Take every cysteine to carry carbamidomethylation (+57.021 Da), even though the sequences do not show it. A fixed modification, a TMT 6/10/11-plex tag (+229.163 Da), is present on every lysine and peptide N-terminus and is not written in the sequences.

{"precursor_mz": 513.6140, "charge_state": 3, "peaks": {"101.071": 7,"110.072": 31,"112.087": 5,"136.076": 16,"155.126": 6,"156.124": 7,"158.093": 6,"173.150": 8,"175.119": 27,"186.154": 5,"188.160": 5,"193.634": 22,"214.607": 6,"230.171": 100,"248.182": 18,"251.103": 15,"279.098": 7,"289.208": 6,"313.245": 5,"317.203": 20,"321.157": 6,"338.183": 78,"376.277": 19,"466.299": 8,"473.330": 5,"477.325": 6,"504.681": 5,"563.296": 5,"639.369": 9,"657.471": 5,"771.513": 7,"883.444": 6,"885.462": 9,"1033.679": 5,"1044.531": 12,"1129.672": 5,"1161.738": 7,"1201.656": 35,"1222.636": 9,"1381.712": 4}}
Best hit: SPPQPPRPDYR
Certainty: 99%
Alternatives: none
Modifications: only the fixed ones
Chemical formula: C66[13C]4H108N19[15N]O19
Calculated monoisotopic mass: 1537.8204 Da
Mass error: -0.2 ppm
Bond coverage: 5 of 10
Protein match: SH2 domain-containing adapter protein B (SHB, Q15464)
Location: 18-28
Precursor neutral mass: 1537.820 Da
Labelled peaks:
imm(Q): 101.071
imm(R-NH3): 112.087
imm(Y): 136.076
y(1)-NH3: 158.093
y(1): 175.119
intact tag: 230.171
a(1): 289.208
b(1): 317.203
y(2)-NH3: 321.157
y(2): 338.183
y(9)++: 563.296
b(4): 639.369
y(7)-NH3: 883.444
b(9): 1201.656
y(10): 1222.636

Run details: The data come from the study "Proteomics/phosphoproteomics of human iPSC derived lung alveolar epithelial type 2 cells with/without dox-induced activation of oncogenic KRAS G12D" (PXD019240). Organism: Homo sapiens. The sample: strain: iPSC line with NKX2-1 GFP and SFTPC tdTomato reporters; material: iPSC-derived alveolar epithelial type 2 cells; genotype: doxycycline-inducible KRAS G12D in AAVS1; extract: whole proteome; tmt mix: doxycycline vs vehicle. Enzyme: trypsin. Instrument used: Q Exactive HF-X. Where isotope peaks gave a fragment's charge, it was converted to its singly charged m/z.